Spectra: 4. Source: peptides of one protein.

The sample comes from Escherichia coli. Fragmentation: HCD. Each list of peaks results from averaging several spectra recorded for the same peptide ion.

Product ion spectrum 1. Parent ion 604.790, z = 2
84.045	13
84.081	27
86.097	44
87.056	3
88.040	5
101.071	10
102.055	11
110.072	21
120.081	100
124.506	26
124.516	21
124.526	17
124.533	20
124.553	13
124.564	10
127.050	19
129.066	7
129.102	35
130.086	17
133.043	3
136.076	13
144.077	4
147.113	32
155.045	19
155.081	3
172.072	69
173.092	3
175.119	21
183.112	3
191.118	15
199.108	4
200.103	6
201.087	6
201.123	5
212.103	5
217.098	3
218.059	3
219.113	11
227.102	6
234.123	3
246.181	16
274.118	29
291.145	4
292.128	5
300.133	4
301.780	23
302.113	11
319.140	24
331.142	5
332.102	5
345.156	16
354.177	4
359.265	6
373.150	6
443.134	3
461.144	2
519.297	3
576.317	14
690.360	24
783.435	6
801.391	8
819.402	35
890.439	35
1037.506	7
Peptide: GNFAENGC(+57.02)IVK
Est. probability: 0.99
Interpreted peaks:
- imm E-18, 84.045
- imm K-17, 84.081
- imm L/I, 86.097
- imm N, 87.056
- imm E, 102.055
- imm F, 120.081
- y1-18, 129.102
- y1-17, 130.086
- imm C(cam), 133.043
- a2, 144.077
- y1, 147.113
- b2-17, 155.045
- b2, 172.072
- int(AE-28), 173.092
- int(FA-28), 191.118
- int(AE), 201.087
- int(GC(+57.02)), 218.059
- int(FA), 219.113
- y2, 246.181
- int(C(+57.02)I), 274.118
- a3, 291.145
- b3-17, 302.113
- b3, 319.140
- int(GC(+57.02)I), 331.142
- int(NGC(+57.02)), 332.102
- y3, 359.265
- b4-17, 373.150
- int(ENGC(+57.02)), 461.144
- y4, 519.297
- y5, 576.317
- y6, 690.360
- y7-18, 801.391
- y7, 819.402
- y8, 890.439
- y9, 1037.506

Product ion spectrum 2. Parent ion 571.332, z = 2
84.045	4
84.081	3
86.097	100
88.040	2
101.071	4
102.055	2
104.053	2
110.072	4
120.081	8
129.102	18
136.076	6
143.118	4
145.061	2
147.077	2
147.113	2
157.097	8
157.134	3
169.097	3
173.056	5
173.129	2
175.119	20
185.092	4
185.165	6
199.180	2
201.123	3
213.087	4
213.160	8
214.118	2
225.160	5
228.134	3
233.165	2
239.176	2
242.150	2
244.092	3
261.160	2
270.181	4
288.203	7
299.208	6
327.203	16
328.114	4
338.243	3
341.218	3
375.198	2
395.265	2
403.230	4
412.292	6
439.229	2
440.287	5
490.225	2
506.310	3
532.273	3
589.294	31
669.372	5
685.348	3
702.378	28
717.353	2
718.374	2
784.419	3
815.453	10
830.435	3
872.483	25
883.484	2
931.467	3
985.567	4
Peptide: GVIGILGELDR
Est. probability: 0.99
Interpreted peaks:
- imm E-18, 84.045
- imm L/I, 86.097
- imm D, 88.040
- imm E, 102.055
- a2, 129.102
- b2, 157.097
- y1, 175.119
- int(VI-28), 185.165
- int(VI), 213.160
- b3, 270.181
- a4, 299.208
- b4, 327.203
- int(GILG), 341.218
- y3, 403.230
- a5, 412.292
- b5, 440.287
- y4, 532.273
- y5, 589.294
- y6-17, 685.348
- y6, 702.378
- y8, 872.483
- y9, 985.567

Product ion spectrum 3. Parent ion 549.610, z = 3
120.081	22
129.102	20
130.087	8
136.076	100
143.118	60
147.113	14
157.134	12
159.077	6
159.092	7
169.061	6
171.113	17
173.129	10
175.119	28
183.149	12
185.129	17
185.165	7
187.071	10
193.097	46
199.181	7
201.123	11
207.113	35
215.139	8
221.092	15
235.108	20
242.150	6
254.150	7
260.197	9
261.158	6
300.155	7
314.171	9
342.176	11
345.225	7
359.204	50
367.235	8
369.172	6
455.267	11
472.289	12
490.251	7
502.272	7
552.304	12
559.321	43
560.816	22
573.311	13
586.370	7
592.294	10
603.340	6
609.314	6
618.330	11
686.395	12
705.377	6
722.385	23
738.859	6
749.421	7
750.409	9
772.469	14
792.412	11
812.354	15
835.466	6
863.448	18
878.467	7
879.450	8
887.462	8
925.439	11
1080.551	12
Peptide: GIAMGHGGMLYSLPSR
Est. probability: 0.99
Interpreted peaks:
- imm Y, 136.076
- a2, 143.118
- int(IA-28), 157.134
- b2, 171.113
- int(SL-28), 173.129
- y1, 175.119
- int(IA), 185.129
- int(SL), 201.123
- b3, 242.150
- y3-17, 342.176
- y3, 359.204
- y4-17, 455.267
- y4, 472.289
- y5, 559.321
- y11(2+), 609.314
- y6, 722.385
- y14(2+), 738.859
- b9, 812.354
- y7, 835.466
- b10, 925.439
- y10, 1080.551

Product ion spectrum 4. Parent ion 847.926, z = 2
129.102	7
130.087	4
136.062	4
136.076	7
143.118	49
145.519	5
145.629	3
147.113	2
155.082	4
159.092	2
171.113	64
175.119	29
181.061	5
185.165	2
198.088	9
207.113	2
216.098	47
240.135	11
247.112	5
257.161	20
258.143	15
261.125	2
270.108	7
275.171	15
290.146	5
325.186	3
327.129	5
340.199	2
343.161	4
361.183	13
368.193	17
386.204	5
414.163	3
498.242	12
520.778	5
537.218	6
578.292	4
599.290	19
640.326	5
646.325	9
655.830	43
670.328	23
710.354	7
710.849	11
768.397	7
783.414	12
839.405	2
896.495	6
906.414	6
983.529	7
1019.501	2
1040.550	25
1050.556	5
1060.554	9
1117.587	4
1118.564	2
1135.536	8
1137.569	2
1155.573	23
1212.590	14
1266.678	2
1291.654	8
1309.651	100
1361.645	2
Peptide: GLSQPGN(+0.98)GSLLATHADR
Est. probability: 0.99
Interpreted peaks:
- a2, 143.118
- int(PG), 155.082
- b2, 171.113
- y1, 175.119
- int(SQ-18), 198.088
- int(SQ), 216.098
- b3-18, 240.135
- b3, 258.143
- int(PGN(+0.98)), 270.108
- y2, 290.146
- int(PGN(+0.98)G), 327.129
- y3, 361.183
- b4-18, 368.193
- b4, 386.204
- int(PGN(+0.98)GS), 414.163
- y4, 498.242
- y10(2+), 520.778
- y11(2+), 578.292
- y5, 599.290
- y13-18(2+), 646.325
- y6, 670.328
- y14-18(2+), 710.354
- y14-17(2+), 710.849
- y7, 783.414
- y8, 896.495
- y9, 983.529
- y10, 1040.550
- y11-18, 1137.569
- y11, 1155.573
- y12, 1212.590
- y13, 1309.651

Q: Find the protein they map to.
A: Dihydroxy-acid dehydratase (ilvD, P05791).

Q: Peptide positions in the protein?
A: GIAMGHGGMLYSLPSR (82-97), GLSQPGNGSLLATHADR (212-228), GVIGILGELDR (331-341), GNFAENGCIVK (427-437).

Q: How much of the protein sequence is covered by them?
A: That is 55 of 616 residues, so 9%.